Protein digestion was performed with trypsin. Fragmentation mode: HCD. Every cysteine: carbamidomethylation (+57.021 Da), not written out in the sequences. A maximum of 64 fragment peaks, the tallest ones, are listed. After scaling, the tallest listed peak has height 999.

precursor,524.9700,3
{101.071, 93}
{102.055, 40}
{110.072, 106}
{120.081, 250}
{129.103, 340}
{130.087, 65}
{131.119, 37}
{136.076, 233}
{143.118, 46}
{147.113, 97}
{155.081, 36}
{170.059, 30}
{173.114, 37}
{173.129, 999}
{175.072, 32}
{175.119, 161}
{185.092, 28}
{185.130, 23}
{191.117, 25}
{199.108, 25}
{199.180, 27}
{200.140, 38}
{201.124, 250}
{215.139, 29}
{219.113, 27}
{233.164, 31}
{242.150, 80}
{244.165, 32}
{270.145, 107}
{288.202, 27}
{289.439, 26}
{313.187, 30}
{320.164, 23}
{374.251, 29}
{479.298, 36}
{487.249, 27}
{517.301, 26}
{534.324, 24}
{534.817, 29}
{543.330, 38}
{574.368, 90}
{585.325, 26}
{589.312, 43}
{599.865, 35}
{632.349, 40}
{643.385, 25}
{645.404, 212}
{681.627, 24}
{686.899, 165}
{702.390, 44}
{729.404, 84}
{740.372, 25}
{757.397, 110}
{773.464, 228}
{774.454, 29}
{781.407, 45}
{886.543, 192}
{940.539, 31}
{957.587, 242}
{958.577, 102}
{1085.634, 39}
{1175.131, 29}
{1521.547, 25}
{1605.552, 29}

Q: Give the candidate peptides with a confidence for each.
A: SLSSLQALQATVARK (fairly confident)

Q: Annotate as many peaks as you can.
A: 101.071: Q immonium | 129.103: y1-H2O | 130.087: y1-NH3 | 147.113: y1 | 173.129: a2 | 175.072: internal SS | 185.130: internal AL | 201.124: b2 | 242.150: internal LQ | 270.145: b3-H2O | 313.187: internal LQA | 374.251: y3 | 479.298: y9++ | 534.324: y10-H2O++ | 534.817: y10-NH3++ | 543.330: y10++ | 574.368: y5 | 599.865: y11++ | 643.385: y12++ | 645.404: y6 | 686.899: y13++ | 773.464: y7 | 886.543: y8 | 957.587: y9 | 1085.634: y10

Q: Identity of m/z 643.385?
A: Ion y12++ is the peak at m/z 643.385: the last 12 residues (SLQALQATVARK), charge 2+.

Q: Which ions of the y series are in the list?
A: y1, y3, y5, y6, y7, y8, y9, y10, y11, y12 and y13.

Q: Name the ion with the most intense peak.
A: The signal at m/z 173.129 corresponds to a2, namely the first 2 residues (SL), charge 1+, minus CO.